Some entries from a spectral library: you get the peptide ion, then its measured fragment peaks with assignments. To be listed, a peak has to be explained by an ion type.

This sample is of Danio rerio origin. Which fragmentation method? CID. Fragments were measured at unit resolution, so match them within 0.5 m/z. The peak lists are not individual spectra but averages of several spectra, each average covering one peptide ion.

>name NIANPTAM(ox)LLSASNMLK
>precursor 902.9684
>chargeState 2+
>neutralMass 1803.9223
299.20 [23] (b3)
505.40 [31] (y4)
592.20 [54] (y5)
593.20 [14] (y5 13C)
663.40 [34] (y6)
697.20 [35] (y13^2)
750.60 [76] (y7)
751.40 [31] (y7 13C)
789.40 [53] (y15^2)
811.60 [21] (b8-H2O)
829.60 [33] (b8)
863.40 [37] (y8)
894.00 [100] (precursor-H2O^2)
942.40 [24] (b9)
1038.60 [31] (b10-NH3)
1055.80 [30] (b10)
1123.60 [30] (y10)
1282.80 [20] (b13-H2O)
1393.00 [80] (y13)
1506.80 [36] (y14)
Probability correct: 99%

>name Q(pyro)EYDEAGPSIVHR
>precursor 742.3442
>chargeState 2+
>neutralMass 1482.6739
294.20 [5] (y2-H2O)
312.20 [17] (y2)
376.00 [5] (a3)
404.20 [7] (b3)
411.20 [39] (y3)
412.20 [9] (y3 13C)
418.80 [8] (y8^2)
474.20 [35] (y9-H2O^2)
501.20 [6] (b4-H2O)
519.20 [24] (b4)
520.20 [7] (b4 13C)
524.40 [14] (y4)
525.40 [6] (y4 13C)
611.40 [8] (y5)
622.40 [11] (y11^2)
630.20 [6] (b5-H2O)
648.20 [13] (b5)
649.20 [6] (b5 13C)
690.40 [6] (y6-H2O)
701.20 [13] (b6-H2O)
708.40 [57] (y6)
709.40 [23] (y6 13C)
719.20 [13] (b6)
720.20 [8] (b6 13C)
733.40 [30] (precursor-H2O^2)
747.40 [6] (y7-H2O)
765.40 [100] (y7)
766.40 [48] (y7 13C)
776.20 [13] (b7)
777.20 [7] (b7 13C)
836.40 [47] (y8)
837.40 [23] (y8 13C)
942.40 [7] (b9-H2O)
965.60 [9] (y9)
966.40 [5] (y9 13C)
1055.40 [9] (b10-H2O)
1309.60 [17] (b12)
1310.60 [10] (b12 13C)
Probability correct: 99%

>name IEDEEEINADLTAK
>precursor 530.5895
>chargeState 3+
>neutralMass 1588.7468
319.20 [9] (y3)
358.20 [8] (b3)
423.20 [27] (y8^2)
429.60 [38] (b7^2)
432.20 [14] (y4)
487.20 [14] (b4)
522.20 [46] (b9^2)
524.60 [34] (precursor-H2O^3)
547.20 [41] (y5)
616.20 [14] (b5)
618.40 [35] (y6)
686.80 [9] (b12^2)
732.40 [89] (y7)
733.40 [36] (y7 13C)
745.20 [100] (b6)
746.20 [30] (b6 13C)
845.40 [7] (y8)
858.40 [20] (b7)
859.40 [8] (b7 13C)
972.40 [7] (b8)
Probability correct: 99%